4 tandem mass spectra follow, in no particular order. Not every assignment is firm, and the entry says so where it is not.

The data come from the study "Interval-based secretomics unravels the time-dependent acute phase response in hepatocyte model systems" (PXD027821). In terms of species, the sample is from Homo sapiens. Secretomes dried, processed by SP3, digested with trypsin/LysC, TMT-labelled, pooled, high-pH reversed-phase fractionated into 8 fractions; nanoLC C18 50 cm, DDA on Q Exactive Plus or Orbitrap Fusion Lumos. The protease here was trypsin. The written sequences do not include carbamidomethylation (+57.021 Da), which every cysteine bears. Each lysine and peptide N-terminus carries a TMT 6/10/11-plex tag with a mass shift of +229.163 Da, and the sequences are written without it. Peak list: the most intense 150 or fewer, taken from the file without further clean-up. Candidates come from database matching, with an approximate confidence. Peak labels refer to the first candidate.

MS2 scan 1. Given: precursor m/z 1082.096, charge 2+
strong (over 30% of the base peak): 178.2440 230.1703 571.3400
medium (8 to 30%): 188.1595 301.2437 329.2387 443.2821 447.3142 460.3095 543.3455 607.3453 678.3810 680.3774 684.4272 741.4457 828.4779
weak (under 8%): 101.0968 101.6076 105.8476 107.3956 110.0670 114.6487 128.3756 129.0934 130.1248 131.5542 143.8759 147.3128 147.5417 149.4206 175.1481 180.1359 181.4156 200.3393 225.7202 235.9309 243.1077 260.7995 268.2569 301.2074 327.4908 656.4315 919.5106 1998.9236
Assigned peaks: no ion series assigned
Top candidate: unknown

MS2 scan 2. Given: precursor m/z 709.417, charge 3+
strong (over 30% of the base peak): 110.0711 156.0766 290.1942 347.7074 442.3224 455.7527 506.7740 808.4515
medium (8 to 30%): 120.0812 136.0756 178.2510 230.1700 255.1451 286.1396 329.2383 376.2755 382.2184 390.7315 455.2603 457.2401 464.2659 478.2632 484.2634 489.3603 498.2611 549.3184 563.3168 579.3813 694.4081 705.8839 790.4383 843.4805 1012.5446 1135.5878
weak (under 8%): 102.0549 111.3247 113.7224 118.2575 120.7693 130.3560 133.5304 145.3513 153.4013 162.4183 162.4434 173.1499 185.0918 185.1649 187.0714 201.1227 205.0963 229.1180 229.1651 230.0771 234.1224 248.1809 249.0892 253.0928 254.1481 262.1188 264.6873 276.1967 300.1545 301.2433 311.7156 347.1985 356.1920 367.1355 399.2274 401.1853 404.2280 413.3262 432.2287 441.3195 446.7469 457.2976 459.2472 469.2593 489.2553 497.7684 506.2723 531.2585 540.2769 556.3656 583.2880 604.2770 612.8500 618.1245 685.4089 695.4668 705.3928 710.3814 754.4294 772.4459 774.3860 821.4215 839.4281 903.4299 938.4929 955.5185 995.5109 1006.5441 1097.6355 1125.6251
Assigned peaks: no ion series assigned
Top candidate: none found

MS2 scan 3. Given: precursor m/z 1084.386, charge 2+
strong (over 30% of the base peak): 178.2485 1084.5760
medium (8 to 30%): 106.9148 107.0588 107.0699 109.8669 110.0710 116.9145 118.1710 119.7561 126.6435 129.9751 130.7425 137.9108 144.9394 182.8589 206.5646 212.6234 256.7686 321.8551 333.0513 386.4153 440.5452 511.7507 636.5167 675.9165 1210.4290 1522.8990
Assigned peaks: no ion series assigned
Top candidate: unknown

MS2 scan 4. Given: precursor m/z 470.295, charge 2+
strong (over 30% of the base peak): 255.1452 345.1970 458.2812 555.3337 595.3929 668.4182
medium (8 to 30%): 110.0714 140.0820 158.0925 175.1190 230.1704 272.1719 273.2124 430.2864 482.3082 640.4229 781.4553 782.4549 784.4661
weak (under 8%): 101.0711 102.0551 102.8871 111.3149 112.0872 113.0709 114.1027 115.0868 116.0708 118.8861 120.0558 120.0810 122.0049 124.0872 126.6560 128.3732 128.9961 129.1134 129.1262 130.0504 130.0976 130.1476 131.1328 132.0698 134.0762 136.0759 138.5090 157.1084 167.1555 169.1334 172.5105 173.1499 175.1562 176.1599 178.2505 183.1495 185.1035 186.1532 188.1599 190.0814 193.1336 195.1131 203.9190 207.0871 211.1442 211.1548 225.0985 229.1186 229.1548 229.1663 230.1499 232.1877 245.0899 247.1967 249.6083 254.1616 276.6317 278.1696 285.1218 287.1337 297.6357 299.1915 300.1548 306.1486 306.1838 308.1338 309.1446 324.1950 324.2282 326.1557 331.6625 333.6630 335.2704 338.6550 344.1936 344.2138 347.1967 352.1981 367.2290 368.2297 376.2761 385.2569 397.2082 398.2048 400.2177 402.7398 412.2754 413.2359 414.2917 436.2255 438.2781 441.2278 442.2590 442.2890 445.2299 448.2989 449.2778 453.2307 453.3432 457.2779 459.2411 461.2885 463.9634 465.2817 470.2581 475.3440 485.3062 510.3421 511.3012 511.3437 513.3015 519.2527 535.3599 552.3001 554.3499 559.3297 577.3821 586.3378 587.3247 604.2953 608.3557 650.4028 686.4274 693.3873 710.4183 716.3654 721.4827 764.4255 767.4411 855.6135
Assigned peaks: no ion series assigned
Top candidate: no peptide assigned